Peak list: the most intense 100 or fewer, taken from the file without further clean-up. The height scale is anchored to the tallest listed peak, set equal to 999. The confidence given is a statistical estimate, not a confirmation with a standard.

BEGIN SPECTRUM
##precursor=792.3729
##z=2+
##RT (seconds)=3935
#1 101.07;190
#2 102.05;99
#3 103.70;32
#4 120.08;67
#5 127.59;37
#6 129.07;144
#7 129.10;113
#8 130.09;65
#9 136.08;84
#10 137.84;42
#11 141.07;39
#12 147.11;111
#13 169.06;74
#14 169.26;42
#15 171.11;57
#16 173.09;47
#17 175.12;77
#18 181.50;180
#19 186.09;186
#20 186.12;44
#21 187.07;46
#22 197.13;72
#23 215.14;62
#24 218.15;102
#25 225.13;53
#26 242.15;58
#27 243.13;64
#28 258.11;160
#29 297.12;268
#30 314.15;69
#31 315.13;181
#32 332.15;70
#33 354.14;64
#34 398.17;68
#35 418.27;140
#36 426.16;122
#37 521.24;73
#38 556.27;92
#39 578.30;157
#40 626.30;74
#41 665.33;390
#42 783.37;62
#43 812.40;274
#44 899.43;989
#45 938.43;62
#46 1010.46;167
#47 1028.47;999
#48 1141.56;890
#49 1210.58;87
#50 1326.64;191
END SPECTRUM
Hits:
1. GAEGQLESFSC(+57.02)SLAK: 99%
Modifications: carbamidomethylation on C11; Chemical formula: C66H106N18O25S; Intensity explained: 84%; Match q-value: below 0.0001; Source protein: Thioredoxin domain-containing protein (KIW84_011276, A0A9D5BEL6); Observed mass: 1582.731 Da
Assigned peaks: 147.11 y1, 218.15 y2, 418.27 y4, 578.30 y5, 665.33 y6, 812.40 y7, 899.43 y8, 1028.47 y9, 1141.56 y10, 1326.64 y12, 129.07 b2, 258.11 b3, 315.13 b4, 556.27 b6, 129.10 y1-H2O, 130.09 y1-NH3, 1010.46 y9-H2O, 626.30 y11-H2O++, 297.12 b4-H2O, 426.16 b5-NH3, 101.07 a2, 783.37 parent-H2O++, 169.06 internal-EG-H2O, 186.09 internal-GQ, 187.07 internal-EG, 215.14 internal-LE-CO, 225.13 internal-LE-H2O, 242.15 internal-QL, 243.13 internal-LE, 102.05 immonium E, 120.08 immonium F

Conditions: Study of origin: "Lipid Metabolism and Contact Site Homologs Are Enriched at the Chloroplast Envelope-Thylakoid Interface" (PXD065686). Organism of origin: Lathyrus oleraceus. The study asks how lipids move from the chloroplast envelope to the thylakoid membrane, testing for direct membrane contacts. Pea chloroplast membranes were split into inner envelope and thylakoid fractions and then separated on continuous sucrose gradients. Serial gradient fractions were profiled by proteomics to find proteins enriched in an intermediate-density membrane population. The sample: material: chloroplast membrane fraction; extract: sucrose gradient membrane fraction, in-gel tryptic digest. Proteins were proteolysed with trypsin. Analysis was carried out on Orbitrap Eclipse.